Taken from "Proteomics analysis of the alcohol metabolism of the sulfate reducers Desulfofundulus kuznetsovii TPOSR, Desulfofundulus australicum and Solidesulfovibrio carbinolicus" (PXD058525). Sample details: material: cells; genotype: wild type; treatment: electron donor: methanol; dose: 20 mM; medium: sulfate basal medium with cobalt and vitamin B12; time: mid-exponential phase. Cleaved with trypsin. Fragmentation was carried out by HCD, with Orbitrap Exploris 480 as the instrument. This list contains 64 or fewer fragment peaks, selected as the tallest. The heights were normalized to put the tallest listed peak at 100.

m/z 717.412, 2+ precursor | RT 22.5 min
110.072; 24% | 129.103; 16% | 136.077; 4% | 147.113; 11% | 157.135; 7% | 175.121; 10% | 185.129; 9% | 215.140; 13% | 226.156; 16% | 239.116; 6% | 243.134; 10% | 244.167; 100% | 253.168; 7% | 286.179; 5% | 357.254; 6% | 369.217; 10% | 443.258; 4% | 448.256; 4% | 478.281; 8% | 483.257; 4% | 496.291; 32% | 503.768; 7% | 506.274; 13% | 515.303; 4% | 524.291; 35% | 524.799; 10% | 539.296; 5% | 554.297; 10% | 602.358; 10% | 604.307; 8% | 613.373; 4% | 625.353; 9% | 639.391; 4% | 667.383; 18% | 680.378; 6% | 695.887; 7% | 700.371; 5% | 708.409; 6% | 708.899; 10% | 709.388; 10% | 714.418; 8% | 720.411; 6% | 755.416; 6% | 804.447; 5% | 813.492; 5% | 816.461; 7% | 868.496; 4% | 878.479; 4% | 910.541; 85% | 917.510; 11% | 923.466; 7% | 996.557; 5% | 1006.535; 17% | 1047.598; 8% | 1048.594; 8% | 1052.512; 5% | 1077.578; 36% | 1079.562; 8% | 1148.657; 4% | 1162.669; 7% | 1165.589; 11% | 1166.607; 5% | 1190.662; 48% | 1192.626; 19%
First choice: ALTTHPVTGQALPK
Conf.: 99%
Modifications: none
Molecular formula: C64H108N18O19
Monoisotopic mass: 1432.8038 Da
Intensity explained: 73%
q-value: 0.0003
Protein match: Aldehyde ferredoxin oxidoreductase (C3Y92_00790, A0A4V0YQC8)
Neutral mass: 1432.809 Da
Specificity: one end was not made by the enzyme
Ions assigned: 110.072 imm H | 129.103 y1-H2O | 147.113 y1 | 157.135 a2 | 185.129 b2 | 215.140 int(LT) | 226.156 y2-H2O | 239.116 int(TH) | 244.167 y2 | 286.179 b3 | 357.254 y3 | 369.217 b4-H2O | 483.257 int(PVTGQ) | 496.291 a5 | 503.768 b10++ | 506.274 b5-H2O | 515.303 y10-H2O++ | 524.291 b5 | 539.296 b11++ | 554.297 int(PVTGQA) | 613.373 y6 | 625.353 y12++ | 708.409 prec-H2O++ | 708.899 prec-NH3++ | 714.418 y7 | 720.411 b7 | 813.492 y8 | 878.479 b9 | 910.541 y9 | 1006.535 b10 | 1047.598 y10 | 1048.594 y10 iso1 | 1077.578 b11 | 1148.657 y11 | 1162.669 a12 | 1190.662 b12